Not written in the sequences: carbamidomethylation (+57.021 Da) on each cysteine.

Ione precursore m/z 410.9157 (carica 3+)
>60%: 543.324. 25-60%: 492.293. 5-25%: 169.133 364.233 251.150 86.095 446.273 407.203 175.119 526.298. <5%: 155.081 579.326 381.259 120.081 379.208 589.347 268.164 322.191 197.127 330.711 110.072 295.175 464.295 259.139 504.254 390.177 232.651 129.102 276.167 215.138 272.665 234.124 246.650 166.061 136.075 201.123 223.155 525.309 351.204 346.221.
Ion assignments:
- 175.119: y1
- 276.167: y2
- 446.273: y4
- 543.324: y5
- 251.150: b2
- 364.233: b3
- 492.293: b4
- 246.650: b4^2
- 589.347: b5
- 295.175: b5^2
- 259.139: y2-NH3
- 525.309: y5-H2O
- 526.298: y5-NH3
- 346.221: b3-H2O
- 223.155: a2
- 464.295: a4
- 155.081: internal-PG
- 169.133: internal-PV-CO
- 197.127: internal-PV
- 215.138: internal-IT
- 268.164: internal-PGI
- 351.204: internal-PVPG
- 379.208: internal-HLQ
- 86.095: Imm-L/I
- 110.072: Imm-H
ID: LHLQPVPGITR [very strong]
Mods: none | Elemental formula: C56H95N17O14 | Precursor mass error: +0.7 ppm | Share of listed intensity explained: 86% | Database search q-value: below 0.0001 | Source protein: Nascent polypeptide-associated complex subunit alpha (SMACR_01320, A0A8S8ZSP6) | Residues: 62-72 | Protein's organism: Sordaria macrospora

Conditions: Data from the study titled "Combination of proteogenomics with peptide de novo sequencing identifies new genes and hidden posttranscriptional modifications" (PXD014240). Sample source (organism): Sordaria macrospora. The sample: strain: R19027 (wild type); genotype: wild type; genome: PRJNA391581; material: mycelium; time: 7 days; medium: BMM liquid medium; method: trypsin digestion, pH 8. The proteins were cleaved with trypsin.